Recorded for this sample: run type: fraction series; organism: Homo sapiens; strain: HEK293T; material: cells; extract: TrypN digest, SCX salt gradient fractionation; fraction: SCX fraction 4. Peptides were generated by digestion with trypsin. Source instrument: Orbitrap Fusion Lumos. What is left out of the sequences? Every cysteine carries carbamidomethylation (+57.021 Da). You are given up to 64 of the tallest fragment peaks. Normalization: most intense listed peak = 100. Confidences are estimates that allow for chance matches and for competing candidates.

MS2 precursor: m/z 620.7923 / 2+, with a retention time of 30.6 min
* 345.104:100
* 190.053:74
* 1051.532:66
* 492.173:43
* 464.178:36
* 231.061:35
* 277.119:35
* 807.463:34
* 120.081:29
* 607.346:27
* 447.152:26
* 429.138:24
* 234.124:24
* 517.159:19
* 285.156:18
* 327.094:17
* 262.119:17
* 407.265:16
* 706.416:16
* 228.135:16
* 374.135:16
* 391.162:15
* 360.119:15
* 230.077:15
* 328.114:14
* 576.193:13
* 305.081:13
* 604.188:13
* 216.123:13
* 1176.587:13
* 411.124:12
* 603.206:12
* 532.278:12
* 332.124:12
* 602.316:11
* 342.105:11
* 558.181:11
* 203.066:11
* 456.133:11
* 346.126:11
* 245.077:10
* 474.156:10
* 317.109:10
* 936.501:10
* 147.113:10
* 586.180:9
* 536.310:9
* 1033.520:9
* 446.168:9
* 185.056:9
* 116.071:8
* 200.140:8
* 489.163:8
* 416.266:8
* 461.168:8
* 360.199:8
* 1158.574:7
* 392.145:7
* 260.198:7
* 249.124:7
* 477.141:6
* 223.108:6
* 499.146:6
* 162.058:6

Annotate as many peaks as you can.
147.113 y(1) +K, 260.198 y(2) +I, 407.265 y(3) +F, 536.310 y(4) +E, 607.346 y(5) +A, 706.416 y(6) +V, 807.463 y(7) +T, 936.501 y(8) +E, 1051.532 y(9) +D, 190.053 b(1) +(+42.01)-M(+15.99), 305.081 b(2) +D, 1033.520 y(9)-H2O, 517.159 b(4)-H2O, 162.058 a(1), 328.114 internal-DET-H2O, 346.126 internal-DET, 120.081 immonium F

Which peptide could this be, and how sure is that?
(+42.01)-M(+15.99)DETVAEFIK [99%]

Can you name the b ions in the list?
b1 and b2.

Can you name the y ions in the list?
y1, y2, y3, y4, y5, y6, y7, y8 and y9.